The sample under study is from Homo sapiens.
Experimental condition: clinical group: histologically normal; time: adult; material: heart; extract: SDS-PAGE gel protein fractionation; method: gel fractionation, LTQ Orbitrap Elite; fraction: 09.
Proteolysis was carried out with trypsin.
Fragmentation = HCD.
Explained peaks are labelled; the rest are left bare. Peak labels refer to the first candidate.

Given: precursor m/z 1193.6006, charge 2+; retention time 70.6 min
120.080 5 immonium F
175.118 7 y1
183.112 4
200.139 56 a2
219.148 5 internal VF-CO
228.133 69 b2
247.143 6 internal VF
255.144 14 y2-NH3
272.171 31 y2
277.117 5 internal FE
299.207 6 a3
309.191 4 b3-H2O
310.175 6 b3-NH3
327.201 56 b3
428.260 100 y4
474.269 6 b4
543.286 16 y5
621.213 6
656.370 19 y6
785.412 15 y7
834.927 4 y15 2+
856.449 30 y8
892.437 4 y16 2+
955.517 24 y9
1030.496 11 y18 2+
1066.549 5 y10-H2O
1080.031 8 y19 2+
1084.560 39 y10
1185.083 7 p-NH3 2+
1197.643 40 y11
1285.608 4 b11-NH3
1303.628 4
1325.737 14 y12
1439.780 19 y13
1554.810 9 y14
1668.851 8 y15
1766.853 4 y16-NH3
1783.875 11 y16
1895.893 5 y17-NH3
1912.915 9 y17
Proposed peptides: {"NLVFEDNDNKLEVAELN[Deamidated]GVPR": "confident, 99%"}
Mods: deamidation on N17
Theoretical neutral mass: 2385.1812 Da
Explained intensity: 98%
Bonds covered: 18 of 20
Precursor neutral mass: 2385.187 Da
Order taken from the database: N1-L2, G18-V19